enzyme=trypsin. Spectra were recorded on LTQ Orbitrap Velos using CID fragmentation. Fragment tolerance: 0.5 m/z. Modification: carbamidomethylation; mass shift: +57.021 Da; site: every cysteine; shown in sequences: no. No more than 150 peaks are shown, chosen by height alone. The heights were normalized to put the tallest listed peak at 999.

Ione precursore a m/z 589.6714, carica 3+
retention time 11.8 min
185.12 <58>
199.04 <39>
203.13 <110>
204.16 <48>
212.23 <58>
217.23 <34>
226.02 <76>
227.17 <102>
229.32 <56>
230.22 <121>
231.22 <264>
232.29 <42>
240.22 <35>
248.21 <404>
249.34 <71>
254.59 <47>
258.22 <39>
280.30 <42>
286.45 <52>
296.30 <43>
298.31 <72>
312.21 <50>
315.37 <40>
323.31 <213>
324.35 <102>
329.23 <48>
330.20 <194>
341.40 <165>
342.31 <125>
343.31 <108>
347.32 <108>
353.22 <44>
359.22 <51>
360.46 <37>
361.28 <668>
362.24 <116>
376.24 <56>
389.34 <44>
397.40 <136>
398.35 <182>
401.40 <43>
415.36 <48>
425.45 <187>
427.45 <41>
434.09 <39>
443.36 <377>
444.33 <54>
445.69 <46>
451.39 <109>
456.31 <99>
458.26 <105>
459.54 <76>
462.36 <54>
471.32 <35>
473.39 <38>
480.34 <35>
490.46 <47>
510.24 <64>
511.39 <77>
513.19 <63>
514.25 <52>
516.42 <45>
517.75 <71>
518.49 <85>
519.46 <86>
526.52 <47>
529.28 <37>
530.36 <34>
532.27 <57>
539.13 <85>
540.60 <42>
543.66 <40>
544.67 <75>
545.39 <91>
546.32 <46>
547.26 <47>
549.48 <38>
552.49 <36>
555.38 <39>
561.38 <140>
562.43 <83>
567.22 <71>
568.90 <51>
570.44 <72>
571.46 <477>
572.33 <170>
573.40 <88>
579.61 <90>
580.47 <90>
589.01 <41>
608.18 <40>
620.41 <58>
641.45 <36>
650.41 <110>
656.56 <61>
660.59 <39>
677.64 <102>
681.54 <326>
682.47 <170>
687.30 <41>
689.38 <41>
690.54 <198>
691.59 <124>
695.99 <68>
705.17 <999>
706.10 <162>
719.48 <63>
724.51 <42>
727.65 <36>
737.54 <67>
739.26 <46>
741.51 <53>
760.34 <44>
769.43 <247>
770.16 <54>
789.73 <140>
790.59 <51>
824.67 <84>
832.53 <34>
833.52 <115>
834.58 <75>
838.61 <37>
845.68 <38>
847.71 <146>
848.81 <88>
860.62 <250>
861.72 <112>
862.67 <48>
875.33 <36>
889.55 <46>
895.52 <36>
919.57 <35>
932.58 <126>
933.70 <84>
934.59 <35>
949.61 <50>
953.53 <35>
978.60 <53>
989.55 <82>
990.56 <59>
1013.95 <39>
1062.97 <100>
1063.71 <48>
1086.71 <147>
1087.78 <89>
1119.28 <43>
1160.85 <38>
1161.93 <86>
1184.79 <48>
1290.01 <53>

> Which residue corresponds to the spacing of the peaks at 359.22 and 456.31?
A gap of 97.09 fits proline (P), residue mass 97.05.

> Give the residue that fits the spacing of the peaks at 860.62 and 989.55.
Subtraction gives 128.93, which matches the residue mass of glutamate (E) (129.04).

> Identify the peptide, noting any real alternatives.
- TEKPPKPEAVETLVTK: confident, 99%

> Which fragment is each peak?
705.17 [y13++], 248.21 [y2+], 443.36 [y4-NH3+], 681.54 [b6+], 231.22 [b2+], 860.62 [y8+], 690.54 [y6+], 682.47 [b6+ isotope], 1086.71 [y10+], 561.38 [y5+], 230.22 [y2-H2O+], 833.52 [y15++], 861.72 [y8+ isotope], 203.13 [a2+], 347.32 [y3+], 456.31 [b4+], 1087.78 [y10+ isotope], 989.55 [y9+], 990.56 [y9+ isotope], 444.33 [y4-NH3+ isotope], 978.60 [b9+], 359.22 [b3+]

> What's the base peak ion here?
At m/z 705.17: y13++, corresponding to the last 13 residues (PPKPEAVETLVTK), charge 2+.